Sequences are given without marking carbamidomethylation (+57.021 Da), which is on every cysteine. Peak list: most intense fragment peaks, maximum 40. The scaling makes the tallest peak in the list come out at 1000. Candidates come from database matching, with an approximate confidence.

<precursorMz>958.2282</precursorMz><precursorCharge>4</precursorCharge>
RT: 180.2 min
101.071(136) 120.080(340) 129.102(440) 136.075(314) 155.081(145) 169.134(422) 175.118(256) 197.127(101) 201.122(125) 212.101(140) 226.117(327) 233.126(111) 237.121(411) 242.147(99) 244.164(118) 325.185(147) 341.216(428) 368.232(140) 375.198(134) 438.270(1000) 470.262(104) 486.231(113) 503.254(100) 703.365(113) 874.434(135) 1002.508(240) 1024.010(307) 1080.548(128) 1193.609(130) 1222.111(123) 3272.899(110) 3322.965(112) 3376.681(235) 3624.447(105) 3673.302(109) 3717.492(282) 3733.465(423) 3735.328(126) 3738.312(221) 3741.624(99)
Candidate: VGEAGLLSVDCSEAGPGALGLEAVSDSGTKAEVSIQNNK [60%]
Precursor neutral mass: 3828.884 Da
Fragment ions: 129.102 = a2, 1024.010 = y20^2, 1002.508 = y9, 101.071 = Q immonium, 874.434 = y17^2, 375.198 = y3, 1080.548 = y21^2, 703.365 = y6, 503.254 = y4

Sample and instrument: Sample: Homo sapiens. Sample conditions: strain: primary human umbilical vein endothelial cells (HUVEC); material: cells; extract: nuclear protein fraction; treatment: untreated control; method: Q Exactive, data-dependent label-free. Digestion protease: trypsin. The peptide ions were fragmented by HCD.